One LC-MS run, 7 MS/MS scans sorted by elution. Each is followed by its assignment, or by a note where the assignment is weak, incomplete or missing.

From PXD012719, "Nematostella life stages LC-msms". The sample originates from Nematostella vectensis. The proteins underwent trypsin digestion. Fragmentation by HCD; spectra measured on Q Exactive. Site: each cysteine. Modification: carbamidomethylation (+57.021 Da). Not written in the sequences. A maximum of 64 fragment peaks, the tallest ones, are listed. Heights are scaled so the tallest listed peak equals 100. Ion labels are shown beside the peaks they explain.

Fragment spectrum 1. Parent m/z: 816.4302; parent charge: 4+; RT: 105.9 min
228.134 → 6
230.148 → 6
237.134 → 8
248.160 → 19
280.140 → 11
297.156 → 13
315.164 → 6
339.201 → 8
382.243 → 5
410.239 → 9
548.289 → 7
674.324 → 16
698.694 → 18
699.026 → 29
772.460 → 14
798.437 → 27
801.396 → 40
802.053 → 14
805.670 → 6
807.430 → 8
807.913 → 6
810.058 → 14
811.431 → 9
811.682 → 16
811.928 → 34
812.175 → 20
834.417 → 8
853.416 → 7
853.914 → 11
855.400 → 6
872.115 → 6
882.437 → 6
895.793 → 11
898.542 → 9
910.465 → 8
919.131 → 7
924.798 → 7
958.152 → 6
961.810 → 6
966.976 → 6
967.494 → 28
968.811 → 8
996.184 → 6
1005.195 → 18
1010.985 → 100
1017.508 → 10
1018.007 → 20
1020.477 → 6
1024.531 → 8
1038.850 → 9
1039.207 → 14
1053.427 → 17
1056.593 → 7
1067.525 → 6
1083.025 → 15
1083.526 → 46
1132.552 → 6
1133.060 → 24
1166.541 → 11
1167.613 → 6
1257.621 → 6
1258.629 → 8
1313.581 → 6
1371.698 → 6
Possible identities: none found

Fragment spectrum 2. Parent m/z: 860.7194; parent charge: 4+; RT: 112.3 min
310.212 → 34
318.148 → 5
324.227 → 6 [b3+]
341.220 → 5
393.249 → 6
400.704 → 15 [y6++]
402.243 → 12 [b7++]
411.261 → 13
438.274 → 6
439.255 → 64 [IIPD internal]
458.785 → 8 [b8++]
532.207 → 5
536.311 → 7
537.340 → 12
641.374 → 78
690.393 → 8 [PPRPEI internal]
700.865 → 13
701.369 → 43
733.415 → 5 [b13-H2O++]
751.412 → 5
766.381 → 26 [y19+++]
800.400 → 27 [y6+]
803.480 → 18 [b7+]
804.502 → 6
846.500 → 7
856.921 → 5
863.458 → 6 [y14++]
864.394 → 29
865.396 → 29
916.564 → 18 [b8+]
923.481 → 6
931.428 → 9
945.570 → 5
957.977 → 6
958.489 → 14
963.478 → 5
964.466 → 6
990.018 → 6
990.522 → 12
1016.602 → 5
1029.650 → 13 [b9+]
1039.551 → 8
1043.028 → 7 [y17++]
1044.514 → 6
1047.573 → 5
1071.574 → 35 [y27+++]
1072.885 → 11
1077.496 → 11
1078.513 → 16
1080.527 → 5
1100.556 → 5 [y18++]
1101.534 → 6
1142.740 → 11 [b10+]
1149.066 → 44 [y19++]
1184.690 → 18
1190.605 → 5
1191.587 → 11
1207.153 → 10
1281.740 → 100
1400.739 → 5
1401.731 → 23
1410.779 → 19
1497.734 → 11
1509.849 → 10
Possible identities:
* LLPPRPEIIIPDETEDVILEKIDPEENRR isolated at M+1	0.90
Modified residues: none
Elemental formula: C152H252N40O50
Cleavages seen: 10 of 28

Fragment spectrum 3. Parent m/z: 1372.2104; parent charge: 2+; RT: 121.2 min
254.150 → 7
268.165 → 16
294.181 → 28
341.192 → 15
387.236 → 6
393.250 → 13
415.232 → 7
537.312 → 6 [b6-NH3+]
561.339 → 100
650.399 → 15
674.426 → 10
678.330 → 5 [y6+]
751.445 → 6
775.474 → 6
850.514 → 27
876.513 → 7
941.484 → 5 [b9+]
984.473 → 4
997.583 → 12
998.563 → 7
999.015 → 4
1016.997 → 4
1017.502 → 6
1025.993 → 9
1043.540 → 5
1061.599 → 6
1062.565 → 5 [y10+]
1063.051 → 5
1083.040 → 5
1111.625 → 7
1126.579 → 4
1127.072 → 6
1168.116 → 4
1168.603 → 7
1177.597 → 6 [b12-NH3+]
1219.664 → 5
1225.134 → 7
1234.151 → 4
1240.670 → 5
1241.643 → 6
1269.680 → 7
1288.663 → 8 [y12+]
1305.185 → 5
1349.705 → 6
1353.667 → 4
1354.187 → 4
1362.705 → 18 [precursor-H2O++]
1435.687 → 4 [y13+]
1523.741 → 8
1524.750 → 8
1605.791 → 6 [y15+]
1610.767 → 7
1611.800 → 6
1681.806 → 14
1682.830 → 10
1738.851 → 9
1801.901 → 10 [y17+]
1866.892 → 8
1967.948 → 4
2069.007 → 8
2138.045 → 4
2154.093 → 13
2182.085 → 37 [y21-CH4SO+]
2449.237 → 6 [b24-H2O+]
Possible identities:
* AALQIGNCLPVGIM[+15.9949]PEGTIISSVEEK isolated at M+1	0.60

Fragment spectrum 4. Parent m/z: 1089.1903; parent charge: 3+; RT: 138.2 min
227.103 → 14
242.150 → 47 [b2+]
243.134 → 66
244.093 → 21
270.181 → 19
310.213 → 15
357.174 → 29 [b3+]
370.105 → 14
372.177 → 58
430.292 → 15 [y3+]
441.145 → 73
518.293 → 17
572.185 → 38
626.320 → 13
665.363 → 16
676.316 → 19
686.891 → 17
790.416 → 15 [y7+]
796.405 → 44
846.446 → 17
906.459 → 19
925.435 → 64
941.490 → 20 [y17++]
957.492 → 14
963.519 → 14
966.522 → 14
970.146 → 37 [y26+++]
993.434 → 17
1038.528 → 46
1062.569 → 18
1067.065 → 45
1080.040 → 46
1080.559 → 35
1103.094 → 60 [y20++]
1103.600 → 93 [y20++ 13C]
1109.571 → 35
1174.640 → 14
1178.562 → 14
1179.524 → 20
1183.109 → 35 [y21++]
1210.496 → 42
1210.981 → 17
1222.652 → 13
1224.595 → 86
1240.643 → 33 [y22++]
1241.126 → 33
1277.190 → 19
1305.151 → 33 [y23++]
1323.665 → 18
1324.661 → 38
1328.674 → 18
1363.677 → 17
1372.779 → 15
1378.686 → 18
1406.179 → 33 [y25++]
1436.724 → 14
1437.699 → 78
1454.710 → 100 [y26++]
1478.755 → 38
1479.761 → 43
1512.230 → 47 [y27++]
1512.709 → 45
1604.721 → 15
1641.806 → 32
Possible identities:
* LQDPSDEDCPIIASYLQLLSTDSSADVRR isolated at M+1	0.90
Modified residues: only the fixed ones
Elemental formula: C137H222N38O52S
Cleavages seen: 10 of 28

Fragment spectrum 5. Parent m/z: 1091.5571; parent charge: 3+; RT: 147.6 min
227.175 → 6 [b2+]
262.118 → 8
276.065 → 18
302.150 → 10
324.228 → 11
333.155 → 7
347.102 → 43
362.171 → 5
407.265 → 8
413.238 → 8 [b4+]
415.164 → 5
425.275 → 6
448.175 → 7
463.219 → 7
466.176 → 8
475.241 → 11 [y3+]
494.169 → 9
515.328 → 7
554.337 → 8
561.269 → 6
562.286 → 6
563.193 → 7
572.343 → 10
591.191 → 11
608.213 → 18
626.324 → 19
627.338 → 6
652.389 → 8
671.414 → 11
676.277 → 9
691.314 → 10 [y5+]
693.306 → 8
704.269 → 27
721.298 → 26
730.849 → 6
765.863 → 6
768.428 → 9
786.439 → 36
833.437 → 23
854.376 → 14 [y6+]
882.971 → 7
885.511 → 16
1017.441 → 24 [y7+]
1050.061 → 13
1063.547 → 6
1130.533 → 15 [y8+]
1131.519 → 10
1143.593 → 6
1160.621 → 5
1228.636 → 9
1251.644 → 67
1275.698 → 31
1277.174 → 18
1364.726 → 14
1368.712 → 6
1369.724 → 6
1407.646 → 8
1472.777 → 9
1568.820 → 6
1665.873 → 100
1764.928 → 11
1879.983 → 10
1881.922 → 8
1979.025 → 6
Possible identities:
* LIADIAPQHPFAITVFENYLYYTDWNR isolated at M+2	0.80
* LIADIAPQ[+0.9840]HPFAITVFENYLYYTDWNR isolated at M+1	0.10
A deamidated peptide is hard to tell from a heavier isotope of the unmodified one.

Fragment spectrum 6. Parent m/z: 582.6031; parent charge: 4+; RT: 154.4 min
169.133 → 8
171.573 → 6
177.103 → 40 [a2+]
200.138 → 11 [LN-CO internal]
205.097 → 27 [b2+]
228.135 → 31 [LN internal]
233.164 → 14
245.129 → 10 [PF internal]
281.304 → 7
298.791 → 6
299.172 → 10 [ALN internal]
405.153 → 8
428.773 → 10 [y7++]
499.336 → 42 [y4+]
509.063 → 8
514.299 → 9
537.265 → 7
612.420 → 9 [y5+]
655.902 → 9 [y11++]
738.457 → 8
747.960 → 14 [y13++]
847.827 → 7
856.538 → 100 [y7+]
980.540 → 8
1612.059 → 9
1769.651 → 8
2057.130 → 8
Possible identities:
* GFLFGPLVALNLNLPFIPVRK isolated at M+2	0.90
Modified residues: none
Elemental formula: C115H181N27O24
Cleavages seen: 6 of 20

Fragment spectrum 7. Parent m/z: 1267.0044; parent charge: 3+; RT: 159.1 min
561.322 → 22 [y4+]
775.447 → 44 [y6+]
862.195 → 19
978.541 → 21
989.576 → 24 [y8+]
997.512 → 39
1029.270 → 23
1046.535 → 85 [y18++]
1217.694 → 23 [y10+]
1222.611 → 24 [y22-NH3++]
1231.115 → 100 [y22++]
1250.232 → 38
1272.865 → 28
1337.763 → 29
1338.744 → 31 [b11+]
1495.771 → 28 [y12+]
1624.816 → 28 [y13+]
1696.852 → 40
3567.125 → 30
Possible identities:
* VLKPPQ[+0.9840]WDILFPKSGPPTTAEDYDITLLTCLLR	0.50
* VLKPPQWDILFPKSGPPTTAEDYDITLLTCLLR isolated at M+1	0.35
A deamidated peptide is hard to tell from a heavier isotope of the unmodified one.